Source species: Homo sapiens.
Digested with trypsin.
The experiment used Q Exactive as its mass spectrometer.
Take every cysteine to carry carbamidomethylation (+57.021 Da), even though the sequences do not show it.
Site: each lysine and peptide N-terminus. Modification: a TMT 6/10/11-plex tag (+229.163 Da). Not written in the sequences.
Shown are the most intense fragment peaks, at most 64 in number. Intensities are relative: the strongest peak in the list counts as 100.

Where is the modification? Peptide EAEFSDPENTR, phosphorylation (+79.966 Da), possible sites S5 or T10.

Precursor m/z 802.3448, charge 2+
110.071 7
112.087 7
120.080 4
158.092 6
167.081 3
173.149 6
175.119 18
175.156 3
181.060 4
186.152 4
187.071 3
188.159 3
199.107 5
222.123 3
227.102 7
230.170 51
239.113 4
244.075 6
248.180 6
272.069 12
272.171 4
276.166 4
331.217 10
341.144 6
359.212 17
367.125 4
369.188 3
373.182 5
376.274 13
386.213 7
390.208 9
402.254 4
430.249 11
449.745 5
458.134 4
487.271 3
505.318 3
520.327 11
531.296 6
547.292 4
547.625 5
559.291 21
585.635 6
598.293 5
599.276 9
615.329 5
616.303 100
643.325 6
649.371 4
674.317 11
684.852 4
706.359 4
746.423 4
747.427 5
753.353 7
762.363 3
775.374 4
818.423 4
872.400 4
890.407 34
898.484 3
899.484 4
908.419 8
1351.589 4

The modified site is S5, giving EAEFS[Phospho]DPENTR. Fits S5, not T10: y2 at 276.166, y3 at 390.208 and y5 at 616.303.

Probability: 0.99
Assignments: 175.119: y1, 276.166: y2, 390.208: y3, 616.303: y5, 359.212: b1, 430.249: b2, 559.291: b3, 706.359: b4, 158.092: y1-NH3, 373.182: y3-NH3, 598.293: y5-H2O, 599.276: y5-NH3, 775.374: b5-H3PO4, 890.407: b6-H3PO4, 331.217: a1, 402.254: a2, 531.296: a3, 753.353: p-H3PO4²⁺, 199.107: internal-PE-CO, 227.102: internal-PE, 341.144: internal-PEN, 112.087: Imm-R-NH3, 120.080: Imm-F, 230.170: cleaved tag